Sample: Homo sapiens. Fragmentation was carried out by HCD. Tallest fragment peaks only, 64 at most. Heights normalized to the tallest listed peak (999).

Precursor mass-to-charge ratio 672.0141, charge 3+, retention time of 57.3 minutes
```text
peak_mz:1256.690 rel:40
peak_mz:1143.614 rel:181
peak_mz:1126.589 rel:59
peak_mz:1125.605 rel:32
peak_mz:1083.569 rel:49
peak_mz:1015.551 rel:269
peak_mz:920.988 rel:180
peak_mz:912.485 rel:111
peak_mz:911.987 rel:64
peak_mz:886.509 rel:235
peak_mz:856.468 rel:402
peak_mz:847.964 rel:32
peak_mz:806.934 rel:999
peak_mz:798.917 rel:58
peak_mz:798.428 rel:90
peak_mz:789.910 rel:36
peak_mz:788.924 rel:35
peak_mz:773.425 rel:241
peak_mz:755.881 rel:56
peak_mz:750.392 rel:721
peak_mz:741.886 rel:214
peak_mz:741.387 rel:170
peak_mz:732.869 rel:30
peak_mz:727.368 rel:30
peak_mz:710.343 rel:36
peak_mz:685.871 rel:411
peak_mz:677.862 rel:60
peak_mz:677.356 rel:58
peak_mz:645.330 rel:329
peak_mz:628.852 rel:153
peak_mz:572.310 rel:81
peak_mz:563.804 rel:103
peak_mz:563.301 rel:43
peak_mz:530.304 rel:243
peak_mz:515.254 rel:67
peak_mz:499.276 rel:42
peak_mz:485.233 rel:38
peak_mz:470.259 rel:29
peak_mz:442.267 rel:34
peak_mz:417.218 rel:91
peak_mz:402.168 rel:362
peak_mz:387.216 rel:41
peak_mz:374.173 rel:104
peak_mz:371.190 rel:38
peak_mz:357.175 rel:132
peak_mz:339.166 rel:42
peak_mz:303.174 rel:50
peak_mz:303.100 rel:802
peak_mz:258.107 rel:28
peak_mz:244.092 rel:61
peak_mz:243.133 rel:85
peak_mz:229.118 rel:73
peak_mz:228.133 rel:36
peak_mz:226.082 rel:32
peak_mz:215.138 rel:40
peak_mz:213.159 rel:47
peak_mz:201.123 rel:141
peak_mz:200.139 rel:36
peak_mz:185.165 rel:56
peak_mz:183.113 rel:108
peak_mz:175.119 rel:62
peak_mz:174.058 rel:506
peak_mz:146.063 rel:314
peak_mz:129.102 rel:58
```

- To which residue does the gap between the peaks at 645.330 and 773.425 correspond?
  The observed gap, 128.095, agrees with the residue mass of lysine (K), 128.095.

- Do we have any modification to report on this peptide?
  Yes, it is modified: acetylation on the N-terminus.

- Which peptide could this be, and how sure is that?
  (+42.01)-MEVLENLQELKDLNQR (99%)

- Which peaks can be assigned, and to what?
    146.063 a1
  174.058 b1
  175.119 y1
  185.165 internal-VL-CO
  200.139 internal-NL-CO
  201.123 internal-EV-CO
  213.159 internal-VL
  215.138 internal-LE-CO
  226.082 internal-EN-H2O
  228.133 internal-NL
  229.118 internal-EV
  243.133 internal-LE
  244.092 internal-EN
  258.107 internal-QE
  303.100 b2
  303.174 y2
  339.166 internal-LEN-H2O
  357.175 internal-LEN
  371.190 internal-LQE
  374.173 a3
  387.216 y6++
  402.168 b3
  417.218 y3
  470.259 internal-LENL
  485.233 internal-ENLQ
  499.276 y8-H2O++
  515.254 b4
  530.304 y4
  563.301 y9-H2O++
  572.310 y9++
  628.852 y10++
  645.330 y5
  677.356 y11-NH3++
  677.862 y11-NH3++ 13C
  685.871 y11++
  741.387 y12-H2O++
  741.886 y12-NH3++
  750.392 y12++
  773.425 y6
  798.428 y13-NH3++
  806.934 y13++
  856.468 y14++
  886.509 y7
  911.987 y15-H2O++
  912.485 y15-NH3++
  920.988 y15++
  1015.551 y8
  1125.605 y9-H2O
  1126.589 y9-NH3
  1143.614 y9
  1256.690 y10

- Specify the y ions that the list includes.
  y1, y2, y3, y4, y5, y6, y7, y8, y9, y10, y11, y12, y13, y14 and y15.